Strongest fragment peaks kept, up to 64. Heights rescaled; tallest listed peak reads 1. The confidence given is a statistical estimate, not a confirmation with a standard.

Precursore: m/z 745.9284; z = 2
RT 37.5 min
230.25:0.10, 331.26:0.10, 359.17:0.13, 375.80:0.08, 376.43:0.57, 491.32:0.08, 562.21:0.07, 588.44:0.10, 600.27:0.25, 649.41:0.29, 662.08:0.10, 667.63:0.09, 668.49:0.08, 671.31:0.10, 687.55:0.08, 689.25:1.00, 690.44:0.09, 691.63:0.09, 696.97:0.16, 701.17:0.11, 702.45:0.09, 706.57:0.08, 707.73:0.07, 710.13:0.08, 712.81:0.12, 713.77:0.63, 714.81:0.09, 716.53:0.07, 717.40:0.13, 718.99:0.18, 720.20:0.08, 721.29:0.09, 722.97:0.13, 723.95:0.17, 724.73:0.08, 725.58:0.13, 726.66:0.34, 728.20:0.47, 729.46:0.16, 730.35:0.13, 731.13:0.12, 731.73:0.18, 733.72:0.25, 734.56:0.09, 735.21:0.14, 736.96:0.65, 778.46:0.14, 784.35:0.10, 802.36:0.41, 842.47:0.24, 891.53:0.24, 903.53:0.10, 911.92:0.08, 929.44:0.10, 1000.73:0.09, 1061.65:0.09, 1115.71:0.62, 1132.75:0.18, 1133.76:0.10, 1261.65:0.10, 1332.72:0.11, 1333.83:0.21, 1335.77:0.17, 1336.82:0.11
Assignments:
331.26  a1
359.17  b1
376.43  y1
491.32  y2
562.21  y3
600.27  b3
649.41  y4
713.77  b4
714.81  b4 isotope
736.96  precursor-H2O++
778.46  y5
842.47  b5
891.53  y6
929.44  b6
1000.73  b7
1061.65  y7
1115.71  b8
1132.75  y8
1133.76  y8 isotope
ID: [+229.1629]-EAK[+42.0106]LESADK[+229.1629] (confident)
Modifications: a TMT 6/10/11-plex tag on the N-terminus, acetylation on K3 and a TMT 6/10/11-plex tag on K9; Precursor error: +1.9 ppm; Matched intensity: 40%; Backbone bonds with an ion: 8 of 8; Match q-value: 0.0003; Source protein: THUMP domain-containing protein 1 (THUMPD1, Q9NXG2); Residues: 286-294

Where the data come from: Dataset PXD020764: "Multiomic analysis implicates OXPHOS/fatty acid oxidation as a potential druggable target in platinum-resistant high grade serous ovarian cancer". Derived from Homo sapiens. Recorded for this sample: material: cells; health: high grade serous ovarian cancer; extract: acetyl-lysine peptide enrichment (acetylome); multiplexed conditions: cell line pairs (platinum-sensitive and resistant), carboplatin 8 h, 24 h or vehicle, plus bridge channel. Digested with trypsin. Fragment spectra were generated by CID and measured on Orbitrap Fusion. Fragment tolerance: 0.5 m/z.